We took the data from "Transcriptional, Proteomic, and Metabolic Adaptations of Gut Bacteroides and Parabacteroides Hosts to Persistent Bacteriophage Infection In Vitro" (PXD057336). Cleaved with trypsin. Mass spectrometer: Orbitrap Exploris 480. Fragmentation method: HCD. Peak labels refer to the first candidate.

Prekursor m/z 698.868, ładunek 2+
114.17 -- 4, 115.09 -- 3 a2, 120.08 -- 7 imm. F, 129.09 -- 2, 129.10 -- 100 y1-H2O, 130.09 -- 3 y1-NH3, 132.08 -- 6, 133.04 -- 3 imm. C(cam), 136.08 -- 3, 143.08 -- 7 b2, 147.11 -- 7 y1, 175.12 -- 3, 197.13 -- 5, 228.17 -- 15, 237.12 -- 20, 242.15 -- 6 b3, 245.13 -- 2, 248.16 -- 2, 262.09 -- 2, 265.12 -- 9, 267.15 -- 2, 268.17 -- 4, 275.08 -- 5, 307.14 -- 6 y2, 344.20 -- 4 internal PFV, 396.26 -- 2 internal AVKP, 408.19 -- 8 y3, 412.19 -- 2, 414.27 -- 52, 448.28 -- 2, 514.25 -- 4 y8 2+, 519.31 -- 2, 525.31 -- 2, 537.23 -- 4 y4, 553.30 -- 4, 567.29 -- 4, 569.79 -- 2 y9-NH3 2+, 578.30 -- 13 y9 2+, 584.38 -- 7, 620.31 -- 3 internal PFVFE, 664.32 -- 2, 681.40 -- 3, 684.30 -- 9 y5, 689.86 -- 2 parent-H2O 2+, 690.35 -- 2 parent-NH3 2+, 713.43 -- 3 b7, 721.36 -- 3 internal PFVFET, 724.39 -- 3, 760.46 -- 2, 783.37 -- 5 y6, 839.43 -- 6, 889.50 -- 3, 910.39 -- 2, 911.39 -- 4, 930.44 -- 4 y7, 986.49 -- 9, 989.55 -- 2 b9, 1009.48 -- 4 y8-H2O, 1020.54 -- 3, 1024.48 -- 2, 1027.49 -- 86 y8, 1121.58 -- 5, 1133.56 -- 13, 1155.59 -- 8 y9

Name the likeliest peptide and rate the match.
AAVKPFVFETC[+57.0215]K
P(correct): 0.99
Apparently also in the isolation window: NC[+57.0215]TMEQLATVTK [z=2] - 248.16: y2, 275.08: b2, 519.31: y5, 760.46: y7, 889.50: y8, 1020.54: y9, 1121.58: y10